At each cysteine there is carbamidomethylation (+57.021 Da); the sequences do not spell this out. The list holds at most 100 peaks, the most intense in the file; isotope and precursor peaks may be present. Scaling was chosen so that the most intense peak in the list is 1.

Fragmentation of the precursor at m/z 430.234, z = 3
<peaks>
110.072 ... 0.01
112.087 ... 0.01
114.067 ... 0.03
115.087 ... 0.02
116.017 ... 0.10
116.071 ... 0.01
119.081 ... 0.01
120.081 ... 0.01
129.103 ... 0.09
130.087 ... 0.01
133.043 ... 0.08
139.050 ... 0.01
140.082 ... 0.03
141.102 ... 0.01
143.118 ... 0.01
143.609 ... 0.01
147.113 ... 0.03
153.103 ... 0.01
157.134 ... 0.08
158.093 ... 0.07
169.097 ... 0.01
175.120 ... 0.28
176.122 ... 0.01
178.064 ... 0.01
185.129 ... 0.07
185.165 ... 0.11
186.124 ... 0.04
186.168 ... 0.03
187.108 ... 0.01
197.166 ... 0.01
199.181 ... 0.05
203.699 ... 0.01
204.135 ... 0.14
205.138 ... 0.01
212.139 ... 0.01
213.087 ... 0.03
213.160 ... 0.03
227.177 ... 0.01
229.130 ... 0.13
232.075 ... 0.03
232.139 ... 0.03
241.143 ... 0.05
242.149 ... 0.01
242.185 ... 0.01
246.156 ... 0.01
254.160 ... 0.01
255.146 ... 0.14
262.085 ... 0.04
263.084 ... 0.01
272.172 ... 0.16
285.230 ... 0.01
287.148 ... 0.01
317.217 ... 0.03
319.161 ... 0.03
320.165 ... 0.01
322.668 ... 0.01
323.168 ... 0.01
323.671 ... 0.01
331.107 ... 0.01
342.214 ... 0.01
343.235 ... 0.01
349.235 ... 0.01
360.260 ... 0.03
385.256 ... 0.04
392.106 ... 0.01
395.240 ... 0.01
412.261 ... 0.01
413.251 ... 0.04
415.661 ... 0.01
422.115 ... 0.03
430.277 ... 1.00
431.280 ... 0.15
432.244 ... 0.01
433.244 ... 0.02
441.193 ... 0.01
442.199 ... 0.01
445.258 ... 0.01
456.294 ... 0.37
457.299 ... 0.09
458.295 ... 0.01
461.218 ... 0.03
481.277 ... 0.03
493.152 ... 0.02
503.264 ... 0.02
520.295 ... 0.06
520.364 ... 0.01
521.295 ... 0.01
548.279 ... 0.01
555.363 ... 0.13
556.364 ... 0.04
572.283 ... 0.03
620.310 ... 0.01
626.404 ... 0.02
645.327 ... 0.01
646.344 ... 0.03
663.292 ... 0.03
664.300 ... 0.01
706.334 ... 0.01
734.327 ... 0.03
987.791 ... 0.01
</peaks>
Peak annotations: 112.09: imm R-NH3, 133.04: imm C(cam), 158.09: y1-NH3, 175.12: y1, 176.12: y1 iso1, 242.15: internal AVA, 242.19: b2, 254.16: y2-H2O, 255.15: y2-NH3, 272.17: y2, 343.24: b3, 385.26: y3, 392.11: internal CCA, 422.12: internal TCC, 456.29: y4, 457.30: y4 iso1, 493.15: internal TCCA, 503.26: b4, 555.36: y5, 556.36: y5 iso1, 572.28: y10-NH3++, 626.40: y6, 663.29: b5, 664.30: b5 iso1, 706.33: a6, 734.33: b6
Best match: KITCCAVAIPR
How sure: very strong
Alternative assignments: none
Modified residues: only the fixed ones
Calculated monoisotopic mass: 1287.6791 Da
Share of listed intensity explained: 35%
Cleavages seen: 9 of 10
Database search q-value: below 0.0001
From protein: Pyruvate decarboxylase (cfp, P33287)
Measured neutral mass: 1287.680 Da
Residues the ladder does not order: K1-I2

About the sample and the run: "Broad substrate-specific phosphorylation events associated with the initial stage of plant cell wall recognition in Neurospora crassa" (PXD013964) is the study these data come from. The origin of the sample is Neurospora crassa. Sample details: strain: FGSC 2489; genotype: wild type; medium: Vogel's salts, pre-grown on 2% sucrose; treatment: D-xylose; dose: 2 mM; time: 2 minute. Digested with trypsin. Which instrument? Q Exactive.